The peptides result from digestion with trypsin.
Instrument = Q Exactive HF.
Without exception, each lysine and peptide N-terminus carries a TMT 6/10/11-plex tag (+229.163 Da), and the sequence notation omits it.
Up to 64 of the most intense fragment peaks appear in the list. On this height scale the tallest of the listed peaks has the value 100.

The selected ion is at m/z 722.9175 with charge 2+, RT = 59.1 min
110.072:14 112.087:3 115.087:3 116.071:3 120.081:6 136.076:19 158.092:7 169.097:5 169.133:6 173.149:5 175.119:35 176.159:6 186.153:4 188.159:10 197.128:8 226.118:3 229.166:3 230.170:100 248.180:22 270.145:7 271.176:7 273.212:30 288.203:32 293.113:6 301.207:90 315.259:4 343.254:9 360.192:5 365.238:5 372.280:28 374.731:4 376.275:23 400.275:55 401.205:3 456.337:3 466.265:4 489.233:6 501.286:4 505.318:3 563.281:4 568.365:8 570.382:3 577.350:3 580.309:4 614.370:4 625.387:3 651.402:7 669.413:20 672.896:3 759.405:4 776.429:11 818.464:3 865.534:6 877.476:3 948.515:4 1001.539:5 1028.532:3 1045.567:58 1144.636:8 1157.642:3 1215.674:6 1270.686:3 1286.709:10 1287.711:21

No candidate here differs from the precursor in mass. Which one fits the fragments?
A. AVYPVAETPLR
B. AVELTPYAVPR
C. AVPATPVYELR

The answer is C, AVPATPVYELR. Matched b and y ions by option: 7 for A, 5 for B and 14 for C.

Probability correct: 0.99
Ions assigned:
112.09 imm. R-NH3
136.08 imm. Y
158.09 y(1)-NH3
169.10 PA internal
169.13 VP-CO internal
175.12 y(1)
197.13 VP internal
230.17 tag ion
270.15 PAT internal
271.18 y(2)-NH3
273.21 a(1)
288.20 y(2)
293.11 YE internal
301.21 b(1)
360.19 PVY internal
372.28 a(2)
400.28 b(2)
466.27 PATPV internal
489.23 PVYE internal
563.28 y(4)-NH3
568.37 b(4)
580.31 y(4)
651.40 b(5)-H2O
669.41 b(5)
759.41 y(6)-NH3
776.43 y(6)
865.53 b(7)
877.48 y(7)
948.52 y(8)
1028.53 y(9)-NH3
1045.57 y(9)
1144.64 y(10)
1157.64 b(9)